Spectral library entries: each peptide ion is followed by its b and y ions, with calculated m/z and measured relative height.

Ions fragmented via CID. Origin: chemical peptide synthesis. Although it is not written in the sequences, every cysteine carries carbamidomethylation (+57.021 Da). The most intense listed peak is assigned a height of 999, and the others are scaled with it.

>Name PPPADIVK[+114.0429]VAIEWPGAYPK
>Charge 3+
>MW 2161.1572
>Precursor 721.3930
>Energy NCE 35
#mz  intensity  Annotation
244.166  100  y2
316.674  30  y6²⁺
363.203  100  b4
407.229  80  y3
409.713  10  y7²⁺
466.764  30  b8²⁺
474.235  20  y8²⁺
478.230  290  b5
516.298  40  b9²⁺
530.777  30  y9²⁺
535.287  50  y5
551.816  250  b10²⁺
566.295  10  y10²⁺
591.314  240  b6
608.358  240  b11²⁺
615.830  80  y11²⁺
632.340  869  y6
672.880  190  b12²⁺
690.382  999  b7
736.898  70  y12²⁺
765.919  230  b13²⁺
786.433  50  y13²⁺
814.446  40  b14²⁺
818.420  789  y7
842.975  80  y14²⁺
878.475  60  b16²⁺
900.488  50  y15²⁺
932.520  130  b8
936.007  20  y16²⁺
947.462  789  y8
960.007  260  b17²⁺
984.533  270  y17²⁺
1008.533  40  b18²⁺
1031.588  130  b9
1033.059  130  y18²⁺
1060.546  569  y9
1102.625  90  b10
1131.583  310  y10
1215.710  10  b11
1230.652  100  y11
1344.752  10  b12

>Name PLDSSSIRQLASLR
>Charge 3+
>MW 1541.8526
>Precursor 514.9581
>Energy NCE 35
#mz  intensity  Annotation
211.144  40  b2
326.171  30  b3
446.272  20  y4
492.759  10  b9²⁺
522.320  20  y9²⁺
565.836  30  y10²⁺
609.352  180  y11²⁺
666.865  999  y12²⁺
723.407  330  y13²⁺

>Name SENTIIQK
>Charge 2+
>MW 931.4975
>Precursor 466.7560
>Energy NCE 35
#mz  intensity  Annotation
147.113  50  y1
217.082  400  b2
275.171  80  y2
331.125  30  b3
358.719  30  y6²⁺
388.255  260  y3
423.240  10  y7²⁺
432.173  60  b4
501.340  130  y4
545.257  100  b5
602.387  190  y5
658.341  60  b6
716.430  999  y6
786.399  100  b7

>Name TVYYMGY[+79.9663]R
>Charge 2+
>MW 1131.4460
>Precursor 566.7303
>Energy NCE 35
#mz  intensity  Annotation
201.123  170  b2
364.187  110  b3
418.149  70  y2
466.672  430  y6²⁺
475.170  270  y3
516.206  20  y7²⁺
527.250  110  b4
606.211  260  y4
658.291  90  b5
715.312  10  b6
769.274  310  y5
932.337  999  y6
958.342  20  b7

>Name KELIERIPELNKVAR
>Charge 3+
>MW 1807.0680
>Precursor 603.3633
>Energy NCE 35
#mz  intensity  Annotation
258.145  10  b2
345.224  20  y3
350.727  20  y6²⁺
371.229  20  b3
385.232  20  b6²⁺
441.774  20  b7²⁺
463.775  60  y8²⁺
473.319  20  y4
484.313  10  b4
554.822  70  b9²⁺
587.362  40  y5
662.888  90  y11²⁺
668.385  10  b11²⁺
700.446  50  y6
719.430  150  y12²⁺
732.433  20  b12²⁺
775.972  999  y13²⁺
817.485  40  b14²⁺
840.494  529  y14²⁺
882.541  20  b7
926.542  70  y8

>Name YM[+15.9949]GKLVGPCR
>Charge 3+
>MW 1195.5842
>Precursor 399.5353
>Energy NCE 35
#mz  intensity  Annotation
175.119  30  y1
216.605  200  y3²⁺
245.116  270  y4²⁺
294.650  120  y5²⁺
305.157  20  b5²⁺
311.106  150  b2
335.150  150  y2
351.192  40  y6²⁺
354.691  260  b6²⁺
368.127  30  b3
383.202  100  b7²⁺
415.239  20  y7²⁺
432.202  340  y3
443.750  999  y8²⁺
489.224  899  y4
496.222  60  b4
517.268  629  y9²⁺
588.292  150  y5
609.307  100  b5
701.376  90  y6
708.375  80  b6
765.396  30  b7

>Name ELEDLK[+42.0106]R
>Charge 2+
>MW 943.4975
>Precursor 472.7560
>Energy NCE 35
#mz  intensity  Annotation
175.119  539  y1
243.134  80  b2
345.224  999  y2
351.693  310  y5²⁺
372.177  40  b3
408.235  10  y6²⁺
458.309  370  y3
487.203  10  b4
573.336  769  y4
600.288  40  b5
702.378  390  y5
770.393  40  b6
815.462  10  y6

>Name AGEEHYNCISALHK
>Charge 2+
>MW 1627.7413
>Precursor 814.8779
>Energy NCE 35
#mz  intensity  Annotation
258.108  10  b3
284.172  120  y2
387.151  20  b4
397.256  90  y3
468.293  100  y4
481.177  20  b8²⁺
524.210  330  b5
537.719  60  b9²⁺
553.277  20  y9²⁺
555.325  300  y5
581.235  20  b10²⁺
616.754  40  b11²⁺
621.806  549  y10²⁺
668.409  180  y6
673.296  30  b12²⁺
686.327  210  y11²⁺
687.273  589  b6
741.825  949  b13²⁺
750.849  819  y12²⁺
779.359  80  y13²⁺
801.316  120  b7
828.440  160  y7
942.483  689  y8
961.347  130  b8
1074.431  320  b9
1105.546  709  y9
1161.463  130  b10
1232.500  250  b11
1242.605  170  y10
1345.584  999  b12
1371.647  10  y11
1482.643  60  b13
1500.690  10  y12

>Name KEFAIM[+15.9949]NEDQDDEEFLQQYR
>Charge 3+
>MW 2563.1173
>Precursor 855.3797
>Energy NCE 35
#mz  intensity  Annotation
258.145  30  b2
295.171  20  b5²⁺
297.653  20  y4²⁺
338.182  250  y2
354.195  20  y5²⁺
368.689  20  b6²⁺
405.213  70  b3
427.730  40  y6²⁺
466.241  559  y3
476.250  100  b4
490.231  20  b8²⁺
492.251  50  y7²⁺
547.745  20  b9²⁺
556.772  70  y8²⁺
589.334  340  b5
594.299  999  y4
611.774  60  b10²⁺
669.288  120  b11²⁺
671.799  40  y10²⁺
707.383  659  y5
726.801  360  b12²⁺
735.828  120  y11²⁺
736.370  210  b6
791.322  430  b13²⁺
793.342  120  y12²⁺
914.885  90  y14²⁺
929.378  589  b15²⁺
979.455  170  b8
983.495  300  y7
985.920  699  b16²⁺
988.402  200  y15²⁺
1044.944  50  y16²⁺
1049.949  639  b17²⁺
1080.463  100  y17²⁺
1094.482  130  b9
1112.537  150  y8
1113.978  629  b18²⁺
1153.997  60  y18²⁺
1195.510  629  b19²⁺
1218.518  50  y19²⁺
1222.541  70  b10
1227.564  50  y9
1337.568  80  b11
1342.591  60  y10
1452.595  30  b12
1581.637  10  b13
1710.680  20  b14
1857.748  10  b15

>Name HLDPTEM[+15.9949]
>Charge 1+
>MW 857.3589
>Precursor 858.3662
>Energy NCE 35
#mz  intensity  Annotation
251.150  20  b2
295.096  20  y2
366.177  220  b3
396.144  60  y3
463.230  20  b4
493.196  999  y4
564.278  50  b5
608.223  599  y5
693.320  689  b6
721.307  30  y6